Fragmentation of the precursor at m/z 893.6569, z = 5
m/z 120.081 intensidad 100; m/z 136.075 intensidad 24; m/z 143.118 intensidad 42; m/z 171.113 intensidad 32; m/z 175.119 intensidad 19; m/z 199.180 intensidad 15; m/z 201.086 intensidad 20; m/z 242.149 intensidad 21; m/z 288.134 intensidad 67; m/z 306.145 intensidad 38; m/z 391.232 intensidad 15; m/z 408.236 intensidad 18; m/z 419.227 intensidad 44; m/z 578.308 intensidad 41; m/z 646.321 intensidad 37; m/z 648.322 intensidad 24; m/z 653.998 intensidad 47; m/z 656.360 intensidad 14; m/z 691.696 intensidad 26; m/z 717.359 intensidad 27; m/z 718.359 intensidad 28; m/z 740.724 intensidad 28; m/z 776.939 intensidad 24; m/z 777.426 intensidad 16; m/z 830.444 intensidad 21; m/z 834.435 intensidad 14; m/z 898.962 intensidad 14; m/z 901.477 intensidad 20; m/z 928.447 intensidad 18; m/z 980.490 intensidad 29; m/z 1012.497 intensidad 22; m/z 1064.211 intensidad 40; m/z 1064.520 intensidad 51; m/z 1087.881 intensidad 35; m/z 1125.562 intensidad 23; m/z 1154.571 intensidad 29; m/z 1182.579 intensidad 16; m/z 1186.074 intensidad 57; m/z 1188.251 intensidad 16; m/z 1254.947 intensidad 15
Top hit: GTFLLGLAETSLAGVANHLLDC[+47.9847]FIYEDQIRPQDREELLR - probable, 85%; or anything else - outside chance, 15%
PTMs: trioxidation on C22
Molecular formula: C196H311N53O64S
Mass error: +1.1 ppm
Bonds covered: 18 of 38
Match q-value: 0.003
Source protein: Band 3 anion transport protein (Slc4a1, P04919)
Organism: Mus musculus
Precursor neutral mass: 4463.248 Da
Order not shown by the fragments: G1-F3, L5-L7, A8-E9, A13-D21, Q28-I29, P31-D33, R34-L38
Explained peaks: 175.12 (y1), 408.24 (y6^2+), 578.31 (y9^2+), 656.36 (y10^2+), 776.94 (y12^2+), 834.44 (y13^2+), 898.96 (y14^2+), 980.49 (y15^2+), 654.00 (y15^3+), 691.70 (y16^3+), 740.72 (y17^3+), 1186.07 (y18^2+), 1087.88 (y27^3+), 1125.56 (y28^3+), 1154.57 (y29^3+), 1188.25 (y30^3+), 1254.95 (y32^3+), 306.15 (b3), 419.23 (b4), 288.13 (b3-H2O), 391.23 (a4), 143.12 (internal LG-CO), 171.11 (internal LG), 201.09 (internal AE), 242.15 (internal QI), 120.08 (F immonium), 136.08 (Y immonium)

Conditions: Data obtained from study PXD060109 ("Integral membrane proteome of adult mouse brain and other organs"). The sample derives from Mus musculus. Recorded for this sample: genotype: wild type; material: heart; extract: integral membrane fraction (carbonate-extracted); time: adult. The digesting enzyme was trypsin.